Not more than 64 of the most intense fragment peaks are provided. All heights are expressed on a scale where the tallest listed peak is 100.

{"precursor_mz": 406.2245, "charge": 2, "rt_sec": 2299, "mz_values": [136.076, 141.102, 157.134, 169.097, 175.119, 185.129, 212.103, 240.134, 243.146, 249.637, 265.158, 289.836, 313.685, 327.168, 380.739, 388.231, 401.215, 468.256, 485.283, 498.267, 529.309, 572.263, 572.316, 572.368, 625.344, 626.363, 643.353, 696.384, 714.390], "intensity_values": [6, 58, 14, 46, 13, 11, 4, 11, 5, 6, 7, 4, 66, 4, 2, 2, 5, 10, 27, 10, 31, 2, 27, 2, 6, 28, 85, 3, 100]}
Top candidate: PAASPNVR
How sure: 0.99
Mods: none
Molecular formula: C34H58N12O11
Explained intensity: 67%
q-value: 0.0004
Source protein: Pyruvate carboxylase, mitochondrial (PC, P11498)
Location: 23-30
Protein's organism: Homo sapiens
Cleavage: one end was not made by the enzyme
Peaks accounted for:
175.119 y(1)
388.231 y(3)
485.283 y(4)
243.146 y(4)++
572.316 y(5)
643.353 y(6)
714.390 y(7)
169.097 b(2)
240.134 b(3)
327.168 b(4)
468.256 y(4)-NH3
625.344 y(6)-H2O
696.384 y(7)-H2O
141.102 a(2)
212.103 internal PN

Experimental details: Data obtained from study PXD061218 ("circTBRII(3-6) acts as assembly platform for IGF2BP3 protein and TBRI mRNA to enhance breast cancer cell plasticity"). This one is from Homo sapiens. Recorded for this sample: strain: MDA-MB-231; material: cell lysate; extract: RNA pull-down with biotinylated antisense probe, on-bead tryptic digest. Peptides were generated by digestion with trypsin. Instrument: Orbitrap Exploris 480 (fragmentation by HCD).